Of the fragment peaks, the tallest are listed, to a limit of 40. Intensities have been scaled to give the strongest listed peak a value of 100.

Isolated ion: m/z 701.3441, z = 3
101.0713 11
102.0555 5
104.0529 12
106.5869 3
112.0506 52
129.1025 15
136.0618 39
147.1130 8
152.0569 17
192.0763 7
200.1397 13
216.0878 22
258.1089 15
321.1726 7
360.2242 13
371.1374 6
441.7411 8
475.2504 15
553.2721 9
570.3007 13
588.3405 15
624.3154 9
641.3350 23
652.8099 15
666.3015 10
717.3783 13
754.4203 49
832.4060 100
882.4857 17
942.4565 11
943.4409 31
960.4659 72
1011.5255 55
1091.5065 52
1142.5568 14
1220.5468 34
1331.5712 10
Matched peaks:
- y1, 147.1130
- y3, 360.2242
- y4, 475.2504
- y5, 588.3405
- y6, 717.3783
- y7, 832.4060
- y8, 960.4659
- y9, 1091.5065
- y10, 1220.5468
- b2, 200.1397
- b5, 570.3007
- b6, 641.3350
- b6++, 321.1726
- b7, 754.4203
- b8, 882.4857
- b8++, 441.7411
- b9, 1011.5255
- b10, 1142.5568
- y1-H2O, 129.1025
- y8-H2O, 942.4565
- y8-NH3, 943.4409
- y11-NH3, 1331.5712
- b5-NH3, 553.2721
- b6-NH3, 624.3154
- int QE, 258.1089
- imm Q, 101.0713
- imm E, 102.0555
- imm M, 104.0529
Plausible peptides:
#1 AKQNQALQEMQDELDNVK - near certain, 99%
PTMs: none; Elemental formula: C86H144N26O33S; Calculated monoisotopic mass: 2101.0110 Da; Error: -0.2 ppm; Explained intensity: 79%; Observed mass: 2101.010 Da; Order not shown by the fragments: A1-K2, Q3-Q5, N16-V17

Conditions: The sample was prepared from Exaiptasia diaphana. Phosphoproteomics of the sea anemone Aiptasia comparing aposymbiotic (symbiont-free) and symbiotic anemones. Protease: trypsin. Fragments with a clear isotope pattern were recalculated as singly charged ions.